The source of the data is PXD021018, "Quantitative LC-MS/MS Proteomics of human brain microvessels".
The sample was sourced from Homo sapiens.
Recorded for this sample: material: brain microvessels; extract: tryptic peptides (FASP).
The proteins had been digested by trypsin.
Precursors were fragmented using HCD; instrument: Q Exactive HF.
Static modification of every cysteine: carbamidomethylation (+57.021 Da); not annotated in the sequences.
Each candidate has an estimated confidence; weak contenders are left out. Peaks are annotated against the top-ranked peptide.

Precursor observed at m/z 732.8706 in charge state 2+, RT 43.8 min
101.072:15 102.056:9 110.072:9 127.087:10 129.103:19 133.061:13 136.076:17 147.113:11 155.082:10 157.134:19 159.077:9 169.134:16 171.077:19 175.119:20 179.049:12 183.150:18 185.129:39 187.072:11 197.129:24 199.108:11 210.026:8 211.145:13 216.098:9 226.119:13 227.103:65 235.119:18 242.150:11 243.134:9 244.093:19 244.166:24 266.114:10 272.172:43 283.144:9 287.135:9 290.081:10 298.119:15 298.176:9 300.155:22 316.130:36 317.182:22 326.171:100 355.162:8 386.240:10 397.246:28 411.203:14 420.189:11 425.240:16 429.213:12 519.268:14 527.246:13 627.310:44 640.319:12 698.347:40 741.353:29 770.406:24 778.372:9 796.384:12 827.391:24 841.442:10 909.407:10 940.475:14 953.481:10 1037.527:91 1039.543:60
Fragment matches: y1 at 175.119 | y2 at 272.172 | y5 at 627.310 | y6 at 698.347 | y7 at 827.391 | y8 at 940.475 | y9 at 1037.527 | y9^2+ at 519.268 | b2 at 185.129 | b3 at 300.155 | a2 at 157.134 | Imm-Q at 101.072 | Imm-E at 102.056
Best candidate: LADQPIEAPEEPR
Confidence in the match: near certain, 99%
Not ruled out: none found
Modified residues: none | Theoretical neutral mass: 1463.7256 Da | Precursor error: +0.7 ppm | Matched intensity: 30% | Backbone bonds with an ion: 9 of 12 | From protein: Utrophin (UTRN, P46939) | Protein positions: 2627-2639 | Observed mass: 1463.727 Da | Peptide ends: one end was not made by the enzyme | Residues whose order the peaks leave open: L1-A2, P9-E11